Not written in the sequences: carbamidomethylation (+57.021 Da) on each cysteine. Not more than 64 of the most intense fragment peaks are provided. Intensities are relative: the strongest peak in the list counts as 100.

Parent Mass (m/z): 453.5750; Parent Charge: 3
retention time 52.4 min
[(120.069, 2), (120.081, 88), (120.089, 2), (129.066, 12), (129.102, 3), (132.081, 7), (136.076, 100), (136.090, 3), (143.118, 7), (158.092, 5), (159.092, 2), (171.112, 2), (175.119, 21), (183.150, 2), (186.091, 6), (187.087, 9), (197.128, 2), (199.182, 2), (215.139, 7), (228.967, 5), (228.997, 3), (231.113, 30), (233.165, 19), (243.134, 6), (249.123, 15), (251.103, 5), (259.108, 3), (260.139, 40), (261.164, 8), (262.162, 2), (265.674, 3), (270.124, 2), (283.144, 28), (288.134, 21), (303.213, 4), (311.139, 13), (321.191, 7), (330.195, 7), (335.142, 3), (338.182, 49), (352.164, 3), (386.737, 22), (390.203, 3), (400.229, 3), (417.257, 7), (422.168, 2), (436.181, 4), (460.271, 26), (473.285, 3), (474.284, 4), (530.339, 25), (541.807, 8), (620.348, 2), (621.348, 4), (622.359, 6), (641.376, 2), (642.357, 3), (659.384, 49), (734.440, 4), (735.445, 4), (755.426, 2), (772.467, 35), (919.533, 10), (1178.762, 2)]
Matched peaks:
175.119 y1 +R
303.213 y2 +K
417.257 y3 +N
530.339 y4 +L
265.674 y4^2+
659.384 y5 +E
330.195 y5^2+
772.467 y6 +L
386.737 y6^2+
919.533 y7 +F
460.271 y7^2+
541.807 y8^2+ +Y
158.092 y1-NH3
400.229 y3-NH3
641.376 y5-H2O
642.357 y5-NH3
321.191 y5-H2O^2+
259.108 b2-H2O
422.168 b3-H2O
249.123 a2
215.139 LE-CO internal
243.134 LE internal
283.144 FY-CO internal
311.139 FY internal
390.203 FLE internal
120.081 F immonium
136.076 Y immonium
Rank 1: EFYFLELNKR [very likely] or EFYFLEINKR [long shot]
PTMs: none | Molecular formula: C65H95N15O17 | Error: +0.1 ppm | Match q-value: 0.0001 | Measured neutral mass: 1357.703 Da | Order not fixed by the main ion series: E1-F2

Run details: Experimental condition: organism: Metallosphaera javensis; material: whole cells; treatment: none (host monoculture). Protease for the digest: trypsin. MS/MS on Orbitrap Exploris 480, fragmentation by HCD.